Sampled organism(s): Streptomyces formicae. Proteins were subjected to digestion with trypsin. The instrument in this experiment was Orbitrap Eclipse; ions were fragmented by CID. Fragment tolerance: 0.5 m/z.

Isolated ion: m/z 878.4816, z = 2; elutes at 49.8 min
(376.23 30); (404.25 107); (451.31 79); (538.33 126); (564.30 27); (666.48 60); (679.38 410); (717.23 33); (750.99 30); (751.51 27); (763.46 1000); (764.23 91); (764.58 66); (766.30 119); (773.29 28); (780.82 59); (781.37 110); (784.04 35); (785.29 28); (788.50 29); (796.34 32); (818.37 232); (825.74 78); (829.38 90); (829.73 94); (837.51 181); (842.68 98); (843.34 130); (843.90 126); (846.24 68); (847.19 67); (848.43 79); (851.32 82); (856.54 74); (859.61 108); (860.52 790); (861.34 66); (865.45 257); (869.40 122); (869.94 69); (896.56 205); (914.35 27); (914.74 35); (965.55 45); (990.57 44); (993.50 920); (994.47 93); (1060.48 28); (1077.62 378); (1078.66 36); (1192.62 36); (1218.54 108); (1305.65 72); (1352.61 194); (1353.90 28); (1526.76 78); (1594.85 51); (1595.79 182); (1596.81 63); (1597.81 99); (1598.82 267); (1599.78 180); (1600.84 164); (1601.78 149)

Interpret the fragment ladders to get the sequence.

The neutral mass calculated from the precursor m/z 878.4816 and charge 2+ is 1754.949 Da.

With water plus a proton (19.018) as the starting point, the y ladder from the C-terminus reads:
y1 451.31: +432.29 = K(+304.21)
y2 538.33: +87.02 = S
y3 666.48: +128.15 = Q
y4 763.46: +96.98 = P
y6 990.57: +227.11 = tentatively A + R, or L/I + N, or Q + V, order unknown
y7 1077.62: +87.05 = S
y8 1192.62: +115.00 = D
y9 1352.61: +159.99 = C(+57.02)
Last y ion to whole peptide (MH+): 403.35 = V with the terminal +304.21

From the N-terminus, the b series, with one proton (1.007) as its origin:
b1 404.25: +403.24 = V with the terminal +304.21
b2 564.30: +160.05 = C(+57.02)
b3 679.38: +115.08 = D
b4 766.30: +86.92 = S
b5 865.45: +99.15 = V
b6 993.50: +128.05 = Q
b8 1218.54: +225.04 = tentatively P + Q, order unknown
b9 1305.65: +87.11 = S
From the end of the b ladder to the whole peptide (MH+, less water): 432.30 = K(+304.21)

With a calculated mass of 1754.948 Da, (tmtpro)-VC(cam)DSVQPQSK(tmtpro) is the matched peptide.

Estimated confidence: secure
Peaks accounted for:
451.31  y1
538.33  y2
666.48  y3
763.46  y4
990.57  y6
1077.62  y7
1192.62  y8
1352.61  y9
404.25  b1
564.30  b2
679.38  b3
766.30  b4
865.45  b5
993.50  b6
1218.54  b8
1305.65  b9
848.43  b5-NH3
376.23  a1
965.55  a6
869.40  prec-H2O 2+
994.47  b6 13C
1078.66  y7 13C